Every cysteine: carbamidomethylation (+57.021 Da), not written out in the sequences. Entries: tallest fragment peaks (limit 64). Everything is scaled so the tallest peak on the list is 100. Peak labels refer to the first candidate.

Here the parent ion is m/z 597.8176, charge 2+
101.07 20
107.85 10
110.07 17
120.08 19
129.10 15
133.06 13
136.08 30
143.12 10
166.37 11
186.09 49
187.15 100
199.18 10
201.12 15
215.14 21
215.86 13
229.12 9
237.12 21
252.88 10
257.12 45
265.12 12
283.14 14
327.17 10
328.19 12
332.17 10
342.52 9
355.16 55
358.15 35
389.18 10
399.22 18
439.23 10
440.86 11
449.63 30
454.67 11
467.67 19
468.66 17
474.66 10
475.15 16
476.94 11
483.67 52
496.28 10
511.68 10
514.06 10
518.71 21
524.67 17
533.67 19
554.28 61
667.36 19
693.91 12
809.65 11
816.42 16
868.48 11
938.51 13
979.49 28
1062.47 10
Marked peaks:
358.15  y(3) +HAM
554.28  y(5) +PV
667.36  y(6) +L
938.51  y(9) +ASL
186.09  b(2) +AN
257.12  b(3) +A
496.28  y(10)-H2O++
110.07  immonium H
Assignment: ANAASLLPVHAM
Confidence: moderate
Close rivals: none found

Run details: The study's record names Homo sapiens and Mycobacterium tuberculosis H37Rv. Experimental condition: material: exhaled breath condensate; extract: total protein, trypsin digest. Peptides were produced with trypsin as the protease. What were the spectra measured on? Q Exactive HF-X.